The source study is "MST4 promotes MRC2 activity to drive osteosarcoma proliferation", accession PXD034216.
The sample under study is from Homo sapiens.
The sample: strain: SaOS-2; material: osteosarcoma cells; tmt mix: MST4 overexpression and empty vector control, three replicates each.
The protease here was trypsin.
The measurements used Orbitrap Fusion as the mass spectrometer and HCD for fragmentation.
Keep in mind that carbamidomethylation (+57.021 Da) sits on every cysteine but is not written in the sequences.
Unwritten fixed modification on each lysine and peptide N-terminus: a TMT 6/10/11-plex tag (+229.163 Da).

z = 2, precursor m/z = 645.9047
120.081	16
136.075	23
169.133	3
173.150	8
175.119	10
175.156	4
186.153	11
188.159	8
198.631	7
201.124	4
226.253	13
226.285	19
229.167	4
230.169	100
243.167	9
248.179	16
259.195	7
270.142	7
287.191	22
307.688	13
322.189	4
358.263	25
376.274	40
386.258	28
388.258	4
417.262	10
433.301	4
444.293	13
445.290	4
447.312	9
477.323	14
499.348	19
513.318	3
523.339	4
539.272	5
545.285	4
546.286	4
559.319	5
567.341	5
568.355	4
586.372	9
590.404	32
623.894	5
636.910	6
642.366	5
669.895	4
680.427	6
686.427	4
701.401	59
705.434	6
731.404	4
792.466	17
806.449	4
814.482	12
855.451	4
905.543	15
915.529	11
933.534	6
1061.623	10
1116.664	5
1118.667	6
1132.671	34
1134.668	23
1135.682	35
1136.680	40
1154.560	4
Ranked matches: {"GVLSDLTK": "very strong, 99%"}
PTMs: only the fixed ones; Elemental formula: C52[13C]8H105N11[15N]2O17; Matched intensity: 48%; Source protein: Tetraspanin-14 (TSPAN14, Q8NG11); Precursor neutral mass: 1289.795 Da
Matched peaks: intact tag at 230.169, a1 at 259.195, b1 at 287.191, a2 at 358.263, y1 at 376.274, b2 at 386.258, y2 at 477.323, b3 at 499.348, b4-18 at 568.355, b4 at 586.372, y3 at 590.404, b5 at 701.401, y4 at 705.434, y5 at 792.466, b6 at 814.482, y6 at 905.543, b7 at 915.529